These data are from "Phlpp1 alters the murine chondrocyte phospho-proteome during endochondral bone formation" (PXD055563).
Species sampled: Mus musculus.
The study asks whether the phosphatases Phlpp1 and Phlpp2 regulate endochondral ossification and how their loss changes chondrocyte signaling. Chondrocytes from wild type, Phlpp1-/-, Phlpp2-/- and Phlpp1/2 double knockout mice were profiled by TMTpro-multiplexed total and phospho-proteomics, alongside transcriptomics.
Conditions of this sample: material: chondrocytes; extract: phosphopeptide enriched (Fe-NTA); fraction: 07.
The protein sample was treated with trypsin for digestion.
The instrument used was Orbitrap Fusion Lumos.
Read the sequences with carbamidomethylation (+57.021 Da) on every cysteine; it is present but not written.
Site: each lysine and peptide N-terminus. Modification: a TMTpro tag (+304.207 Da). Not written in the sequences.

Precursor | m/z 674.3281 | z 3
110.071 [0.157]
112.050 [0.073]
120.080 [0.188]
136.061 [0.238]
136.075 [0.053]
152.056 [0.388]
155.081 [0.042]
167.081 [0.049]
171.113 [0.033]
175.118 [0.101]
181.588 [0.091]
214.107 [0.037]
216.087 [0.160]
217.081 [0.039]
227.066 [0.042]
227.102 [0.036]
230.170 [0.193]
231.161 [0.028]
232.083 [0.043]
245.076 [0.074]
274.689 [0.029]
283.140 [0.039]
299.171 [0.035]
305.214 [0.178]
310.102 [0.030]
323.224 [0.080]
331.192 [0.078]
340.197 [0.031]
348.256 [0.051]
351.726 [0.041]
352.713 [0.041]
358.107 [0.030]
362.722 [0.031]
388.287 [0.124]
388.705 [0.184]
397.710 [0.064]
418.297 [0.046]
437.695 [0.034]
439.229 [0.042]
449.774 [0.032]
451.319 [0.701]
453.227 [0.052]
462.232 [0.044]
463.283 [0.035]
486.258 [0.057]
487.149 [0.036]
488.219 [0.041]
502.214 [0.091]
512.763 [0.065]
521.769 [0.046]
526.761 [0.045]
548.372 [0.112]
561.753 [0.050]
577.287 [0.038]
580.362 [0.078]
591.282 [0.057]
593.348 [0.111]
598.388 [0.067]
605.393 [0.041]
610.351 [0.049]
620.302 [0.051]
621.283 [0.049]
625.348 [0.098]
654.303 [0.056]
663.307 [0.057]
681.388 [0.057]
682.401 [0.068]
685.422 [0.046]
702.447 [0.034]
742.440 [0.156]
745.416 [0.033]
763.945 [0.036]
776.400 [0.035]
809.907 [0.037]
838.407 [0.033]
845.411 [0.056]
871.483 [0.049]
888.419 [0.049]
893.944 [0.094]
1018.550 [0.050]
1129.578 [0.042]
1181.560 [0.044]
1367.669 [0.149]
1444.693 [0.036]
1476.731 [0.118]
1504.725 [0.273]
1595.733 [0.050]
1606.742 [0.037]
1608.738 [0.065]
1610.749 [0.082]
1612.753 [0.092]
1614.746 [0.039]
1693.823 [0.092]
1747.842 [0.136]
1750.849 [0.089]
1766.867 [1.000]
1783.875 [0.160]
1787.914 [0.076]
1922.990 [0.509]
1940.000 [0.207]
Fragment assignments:
- 120.080: imm. F
- 231.161: b1++
- 305.214: intact tag
- 331.192: b3-H3PO4++
- 362.722: y4-H2O++
- 388.705: b4-H3PO4++
- 437.695: b4++
- 451.319: y1
- 453.227: b5-H3PO4++
- 502.214: b5++
- 526.761: b6-H3PO4++
- 591.282: b7-H3PO4++
- 598.388: y2
- 663.307: b9-H3PO4++
- 685.422: y3
- 742.440: y4
- 776.400: b4-H3PO4
- 871.483: y5
- 1018.550: y6
- 1129.578: y7-H2O
- 1181.560: b7-H3PO4
Leading candidate: RMS(ph)DEFEGSFK (prob. 99%)
Formula: C73[13C]14H136N17[15N]4O29PS
Calculated mass: 2019.9622 Da
Precursor error: +0.1 ppm
Species: Mus musculus
Measured neutral mass: 2019.962 Da
Residues whose order the peaks leave open: M2-D4